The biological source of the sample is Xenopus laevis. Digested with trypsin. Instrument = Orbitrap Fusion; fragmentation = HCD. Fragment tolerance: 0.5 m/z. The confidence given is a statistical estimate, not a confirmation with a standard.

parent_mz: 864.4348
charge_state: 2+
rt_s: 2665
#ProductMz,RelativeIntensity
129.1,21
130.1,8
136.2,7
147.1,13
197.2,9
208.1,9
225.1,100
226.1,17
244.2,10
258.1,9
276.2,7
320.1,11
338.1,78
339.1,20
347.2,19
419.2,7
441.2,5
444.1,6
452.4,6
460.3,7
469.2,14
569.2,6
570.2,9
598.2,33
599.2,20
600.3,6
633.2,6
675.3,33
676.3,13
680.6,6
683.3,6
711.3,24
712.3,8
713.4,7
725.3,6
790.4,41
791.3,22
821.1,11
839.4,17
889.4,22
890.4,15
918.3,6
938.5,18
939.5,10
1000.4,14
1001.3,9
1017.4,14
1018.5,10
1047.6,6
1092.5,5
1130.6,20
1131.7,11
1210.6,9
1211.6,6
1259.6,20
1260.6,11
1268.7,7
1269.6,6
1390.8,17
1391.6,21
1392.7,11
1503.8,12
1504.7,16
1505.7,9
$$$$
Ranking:
* SHLMEIQVN(deam)GGTIAEK (very likely)
Formula: C73H122N20O26S
Calculated monoisotopic mass: 1726.8560 Da
Bond coverage: 13 of 15
Measured neutral mass: 1726.855 Da
Interpreted peaks: 147.1 [y1], 276.2 [y2], 347.2 [y3], 460.3 [y4], 675.3 [y7], 790.4 [y8], 889.4 [y9], 1017.4 [y10], 1130.6 [y11], 1259.6 [y12], 1390.8 [y13], 1503.8 [y14], 821.1 [y15 2+], 225.1 [b2], 338.1 [b3], 469.2 [b4], 598.2 [b5], 711.3 [b6], 839.4 [b7], 938.5 [b8], 1268.7 [b12], 129.1 [y1-H2O], 258.1 [y2-H2O], 1000.4 [y10-NH3], 208.1 [b2-NH3], 320.1 [b3-H2O], 1092.5 [b10-H2O], 441.2 [a4], 570.2 [a5], 683.3 [a6], 676.3 [y7 iso1], 712.3 [b6 iso1], 791.3 [y8 iso1], 890.4 [y9 iso1], 939.5 [b8 iso1], 1001.3 [y10-NH3 iso1], 1018.5 [y10 iso1], 1131.7 [y11 iso1], 1260.6 [y12 iso1], 1269.6 [b12 iso1]